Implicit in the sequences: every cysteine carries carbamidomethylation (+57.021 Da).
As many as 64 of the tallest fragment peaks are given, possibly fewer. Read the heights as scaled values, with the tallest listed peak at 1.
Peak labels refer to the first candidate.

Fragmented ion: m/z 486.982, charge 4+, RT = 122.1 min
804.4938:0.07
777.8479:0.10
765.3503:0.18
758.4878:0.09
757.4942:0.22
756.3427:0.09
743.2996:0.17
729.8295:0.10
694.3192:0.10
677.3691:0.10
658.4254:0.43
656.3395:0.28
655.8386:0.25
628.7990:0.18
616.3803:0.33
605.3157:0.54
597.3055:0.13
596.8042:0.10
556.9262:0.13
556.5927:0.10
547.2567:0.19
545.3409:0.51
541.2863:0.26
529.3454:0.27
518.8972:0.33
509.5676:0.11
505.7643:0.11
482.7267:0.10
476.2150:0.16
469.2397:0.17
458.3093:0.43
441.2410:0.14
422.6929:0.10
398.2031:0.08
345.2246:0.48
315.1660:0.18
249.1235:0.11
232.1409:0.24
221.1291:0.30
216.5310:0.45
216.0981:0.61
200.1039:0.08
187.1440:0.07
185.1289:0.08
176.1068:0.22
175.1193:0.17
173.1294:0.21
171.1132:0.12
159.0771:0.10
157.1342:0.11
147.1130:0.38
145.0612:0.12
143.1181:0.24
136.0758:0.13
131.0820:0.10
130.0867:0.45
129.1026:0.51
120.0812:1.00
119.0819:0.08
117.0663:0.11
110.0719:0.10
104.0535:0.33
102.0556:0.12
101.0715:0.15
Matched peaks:
m/z 147.1130: y1 +K
m/z 628.7990: y10^2+
m/z 694.3192: y11^2+ +M
m/z 729.8295: y12^2+ +A
m/z 765.3503: y13^2+ +A
m/z 145.0612: b2 +SG
m/z 777.8479: b15^2+
m/z 129.1026: y1-H2O
m/z 130.0867: y1-NH3
m/z 756.3427: y13-H2O^2+
m/z 398.2031: b5-H2O
m/z 469.2397: b6-H2O
m/z 117.0663: a2
m/z 482.7267: prec-NH3^4+
m/z 101.0715: immonium Q
m/z 104.0535: immonium M
Best hit: SGTGIAAMSVMRPEQIMK with a calcium ion in place of two protons (+37.947 Da); the site is not settled
Match probability: 40%

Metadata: The sample was sourced from Homo sapiens. Tissue lysed in 5% SDS, S-Trap digestion with trypsin, nanoUPLC C18 (T3 HSS) 150 min gradient, Q Exactive HFX, data-dependent acquisition Top20. enzyme=trypsin. These are HCD spectra.